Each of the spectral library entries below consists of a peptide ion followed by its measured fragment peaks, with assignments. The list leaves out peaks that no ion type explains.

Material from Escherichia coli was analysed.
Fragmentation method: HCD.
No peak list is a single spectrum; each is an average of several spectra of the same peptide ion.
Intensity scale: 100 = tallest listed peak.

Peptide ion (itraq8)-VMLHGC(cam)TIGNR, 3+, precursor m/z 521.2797
1) 104.054,7 = imm M
2) 110.073,100 = imm H
3) 175.121,9 = y1
4) 305.212,12 = intact tag
5) 346.187,4 = y3
6) 376.288,4 = a1
7) 393.235,3 = b4²⁺
8) 404.281,27 = b1
9) 421.750,3 = b5²⁺
10) 457.720,5 = y8²⁺
11) 459.276,3 = y4
12) 507.329,3 = a2
13) 535.324,22 = b2
14) 560.320,4 = y5
15) 620.413,3 = a3
16) 648.408,11 = b3
17) 720.354,5 = y6
18) 777.374,23 = y7
19) 914.437,5 = y8
Certainty: 99%

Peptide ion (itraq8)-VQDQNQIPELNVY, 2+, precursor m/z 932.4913
1) 101.072,8 = imm Q
2) 136.076,5 = imm Y
3) 182.082,6 = y1
4) 281.151,7 = y2
5) 305.210,19 = intact tag
6) 327.204,11 = internal LNV
7) 340.187,45 = internal IPE
8) 404.279,52 = b1
9) 454.231,69 = internal PELN
10) 532.340,21 = b2
11) 533.335,3 = b2 iso1
12) 553.300,45 = internal PELNV
13) 647.363,36 = b3
14) 717.342,8 = y6-NH3
15) 734.371,12 = y6
16) 775.424,19 = b4
17) 776.416,4 = b4 iso1
18) 889.469,24 = b5
19) 989.536,16 = a6
20) 990.524,8 = a6 iso1
21) 1017.526,100 = b6
22) 1102.611,16 = a7
23) 1113.575,8 = b7-NH3
24) 1130.610,70 = b7
25) 1356.697,7 = b9
Certainty: 99%

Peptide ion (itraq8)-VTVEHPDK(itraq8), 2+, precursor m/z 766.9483
1) 110.072,32 = imm H
2) 305.211,46 = intact tag
3) 404.280,52 = b1
4) 451.318,100 = y1
5) 487.323,10 = b2-H2O
6) 505.332,16 = b2
7) 566.349,13 = y2
8) 604.406,12 = b3
9) 663.396,46 = y3
10) 733.441,29 = b4
11) 758.435,8 = precursor-NH3²⁺
12) 800.457,14 = y4
13) 842.509,9 = a5
14) 870.507,19 = b5
15) 1082.582,13 = b7
16) 1129.623,13 = y7
Certainty: 99%

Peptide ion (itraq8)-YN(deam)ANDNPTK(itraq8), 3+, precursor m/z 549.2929
1) 136.076,50 = imm Y
2) 305.210,59 = intact tag
3) 325.213,41 = y3²⁺
4) 440.280,18 = a1
5) 451.319,100 = y1
6) 468.275,64 = b1
7) 552.366,60 = y2
8) 583.304,76 = b2
9) 631.409,13 = y3-H2O
10) 649.420,56 = y3
11) 654.342,31 = b3
12) 768.383,19 = b4
13) 883.411,32 = b5
14) 997.452,15 = b6
Certainty: 98%